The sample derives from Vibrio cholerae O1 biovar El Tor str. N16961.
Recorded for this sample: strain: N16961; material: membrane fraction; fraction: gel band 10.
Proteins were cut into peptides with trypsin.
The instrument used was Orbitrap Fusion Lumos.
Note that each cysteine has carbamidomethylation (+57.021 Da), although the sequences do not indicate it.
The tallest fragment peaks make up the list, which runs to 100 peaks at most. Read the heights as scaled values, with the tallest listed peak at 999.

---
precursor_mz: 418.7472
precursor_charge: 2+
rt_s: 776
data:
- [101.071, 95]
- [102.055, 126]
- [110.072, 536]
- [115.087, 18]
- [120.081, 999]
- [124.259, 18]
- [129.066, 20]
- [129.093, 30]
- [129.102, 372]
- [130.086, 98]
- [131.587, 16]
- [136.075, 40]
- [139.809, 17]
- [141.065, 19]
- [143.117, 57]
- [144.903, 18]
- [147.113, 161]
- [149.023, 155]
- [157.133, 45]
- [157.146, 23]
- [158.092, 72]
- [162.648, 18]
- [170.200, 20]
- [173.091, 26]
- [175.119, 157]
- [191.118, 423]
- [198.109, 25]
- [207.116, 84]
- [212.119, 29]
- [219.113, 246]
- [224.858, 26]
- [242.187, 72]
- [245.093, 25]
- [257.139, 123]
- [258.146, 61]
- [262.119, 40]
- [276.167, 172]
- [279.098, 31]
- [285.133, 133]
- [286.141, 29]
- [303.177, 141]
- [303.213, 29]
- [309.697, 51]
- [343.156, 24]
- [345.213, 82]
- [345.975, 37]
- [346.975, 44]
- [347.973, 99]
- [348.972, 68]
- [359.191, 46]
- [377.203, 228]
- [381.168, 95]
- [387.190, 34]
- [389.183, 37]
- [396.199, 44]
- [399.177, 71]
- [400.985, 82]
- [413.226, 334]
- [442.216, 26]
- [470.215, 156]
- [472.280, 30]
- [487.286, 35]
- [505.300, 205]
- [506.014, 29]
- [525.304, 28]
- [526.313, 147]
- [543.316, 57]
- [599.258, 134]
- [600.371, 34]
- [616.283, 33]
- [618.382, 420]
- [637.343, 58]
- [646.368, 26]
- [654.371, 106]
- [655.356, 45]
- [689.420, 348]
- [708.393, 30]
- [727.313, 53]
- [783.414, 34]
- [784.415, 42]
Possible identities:
- FALKTEK | secure
Molecular formula: C39H65N9O11 | Precursor error: -0.6 ppm | Bond coverage: 5 of 6 | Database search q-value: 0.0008 | Protein match: Lipoprotein (VC_0942, Q9KTG0) | Organism: Vibrio cholerae | Observed mass: 835.480 Da
Marked peaks: 102.055 imm. E, 120.081 imm. F, 129.102 y(1)-H2O, 130.086 y(1)-NH3, 147.113 y(1), 191.118 a(2), 219.113 b(2), 242.187 int(LK), 258.146 y(2)-H2O, 309.697 y(5) 2+, 345.213 y(6) 2+, 359.191 y(3)-H2O, 377.203 y(3), 472.280 int(LKTE), 487.286 y(4)-H2O, 505.300 y(4), 600.371 y(5)-H2O, 618.382 y(5), 689.420 y(6)
Probable second peptide in the scan: HFNAEQIHTR (3+, m/z 418.21): 175.119 y(1), 276.167 y(2), 285.133 b(2), 399.177 b(3), 413.226 y(3), 470.215 b(4), 526.313 y(4), 599.258 b(5), 654.371 y(5), 727.313 b(6), 783.414 y(6)